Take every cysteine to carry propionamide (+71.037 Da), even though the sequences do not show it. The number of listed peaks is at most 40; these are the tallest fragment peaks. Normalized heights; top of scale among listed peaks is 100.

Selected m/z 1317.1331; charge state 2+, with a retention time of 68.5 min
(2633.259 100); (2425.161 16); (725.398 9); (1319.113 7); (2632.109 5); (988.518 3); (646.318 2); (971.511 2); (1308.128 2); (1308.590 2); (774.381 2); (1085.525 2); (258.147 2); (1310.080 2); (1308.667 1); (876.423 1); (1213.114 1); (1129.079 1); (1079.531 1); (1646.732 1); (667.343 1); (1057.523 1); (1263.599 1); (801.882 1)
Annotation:
  725.398 y6
  1079.531 y19(2+)
  1129.079 y20(2+)
  646.318 b7
  774.381 b8
  988.518 b10
  1057.523 b11-18
  1308.128 precursor-18(2+)
  2633.259 precursor
Peptide: AMSSVGIQTISDCSVQTEPDQLPR
Probability: 0.90
Molecular formula: C108H181N31O41S2
Monoisotopic mass: 2632.2473 Da
Matched intensity: 73%
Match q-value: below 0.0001
Neutral mass: 2632.252 Da

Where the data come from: Sampled organism(s): Homo sapiens. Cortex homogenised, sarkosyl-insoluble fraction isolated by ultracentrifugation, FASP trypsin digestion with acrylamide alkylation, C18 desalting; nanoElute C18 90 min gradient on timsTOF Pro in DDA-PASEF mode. Conditions of this sample: material: cerebral cortex; clinical group: chronic traumatic encephalopathy; extract: sarkosyl-insoluble fraction. enzyme=trypsin. MS/MS acquired on timsTOF Pro.